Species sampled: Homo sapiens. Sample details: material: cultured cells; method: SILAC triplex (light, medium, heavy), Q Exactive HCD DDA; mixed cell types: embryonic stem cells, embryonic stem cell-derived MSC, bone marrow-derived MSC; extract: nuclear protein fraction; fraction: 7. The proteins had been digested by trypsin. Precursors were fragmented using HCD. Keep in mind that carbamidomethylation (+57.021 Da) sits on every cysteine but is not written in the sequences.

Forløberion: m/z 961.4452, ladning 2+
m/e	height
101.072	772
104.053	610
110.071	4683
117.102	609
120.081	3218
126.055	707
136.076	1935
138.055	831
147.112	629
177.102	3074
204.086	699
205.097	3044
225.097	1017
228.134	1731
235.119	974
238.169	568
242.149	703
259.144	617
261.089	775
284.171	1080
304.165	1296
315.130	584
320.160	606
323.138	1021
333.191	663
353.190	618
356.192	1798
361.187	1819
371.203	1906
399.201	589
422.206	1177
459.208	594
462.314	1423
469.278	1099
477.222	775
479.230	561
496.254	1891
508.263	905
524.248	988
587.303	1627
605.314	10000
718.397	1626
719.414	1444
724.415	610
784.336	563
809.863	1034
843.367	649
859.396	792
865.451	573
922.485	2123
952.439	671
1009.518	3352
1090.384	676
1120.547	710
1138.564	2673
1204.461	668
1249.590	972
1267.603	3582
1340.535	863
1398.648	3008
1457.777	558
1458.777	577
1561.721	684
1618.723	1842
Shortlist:
* GFVGYMEESGFLPHSHK (99%)
Calculated monoisotopic mass: 1920.8829 Da; Intensity explained: 75%; Measured neutral mass: 1920.876 Da; Order not fixed by the main ion series: G1-F2, G10-F11
Fragment assignments: 104.053: imm. M | 110.071: imm. H | 120.081: imm. F | 136.076: imm. Y | 147.112: y1 | 177.102: a2 | 205.097: b2 | 225.097: int. HS | 235.119: int. PH | 261.089: int. ME | 284.171: y2 | 304.165: b3 | 320.160: int. VGY | 333.191: a4 | 353.190: y3-H2O | 361.187: b4 | 371.203: y3 | 459.208: int. PHSH | 496.254: y9-H2O++ | 508.263: y4 | 524.248: b5 | 587.303: y5-H2O | 605.314: y5 | 718.397: y6 | 784.336: b7 | 809.863: y14++ | 859.396: y15++ | 922.485: y8 | 952.439: parent-H2O++ | 1009.518: y9 | 1120.547: y10-H2O | 1138.564: y10 | 1249.590: y11-H2O | 1267.603: y11 | 1398.648: y12 | 1561.721: y13 | 1618.723: y14